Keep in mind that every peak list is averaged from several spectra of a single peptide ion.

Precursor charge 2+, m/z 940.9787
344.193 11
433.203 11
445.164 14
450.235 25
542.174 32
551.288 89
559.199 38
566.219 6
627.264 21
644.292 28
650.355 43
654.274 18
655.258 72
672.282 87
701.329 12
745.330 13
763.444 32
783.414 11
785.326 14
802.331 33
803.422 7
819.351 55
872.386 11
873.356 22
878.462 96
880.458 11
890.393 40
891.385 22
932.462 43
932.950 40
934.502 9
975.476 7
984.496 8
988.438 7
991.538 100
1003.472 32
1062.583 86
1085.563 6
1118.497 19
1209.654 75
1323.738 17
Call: SGGDQNLFALDLVTQFR (almost certain)
Modified residues: none
Formula: C83H129N23O27
Calculated mass: 1879.9428 Da
Interpreted peaks:
344.193 11 ?
433.203 11 y3-NH3
445.164 14 b5
450.235 25 y3
542.174 32 b6-NH3
551.288 89 y4
559.199 38 b6
566.219 6 ?
627.264 21 ?
644.292 28 a7
650.355 43 y5
654.274 18 b7-H2O
655.258 72 b7-NH3
672.282 87 b7
701.329 12 ?
745.330 13 ?
763.444 32 y6
783.414 11 ?
785.326 14 ?
802.331 33 b8-NH3
803.422 7 ?
819.351 55 b8
872.386 11 b9-H2O
873.356 22 b9-NH3
878.462 96 y7
880.458 11 ?
890.393 40 b9
891.385 22 b9 isotope
932.462 43 parent-NH3^2
932.950 40 parent-NH3^2 isotope
934.502 9 ?
975.476 7 a10
984.496 8 ?
988.438 7 ?
991.538 100 y8
1003.472 32 b10
1062.583 86 y9
1085.563 6 ?
1118.497 19 b11
1209.654 75 y10
1323.738 17 ?

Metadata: Organism of origin: Zea mays. Spectra were acquired by CID fragmentation.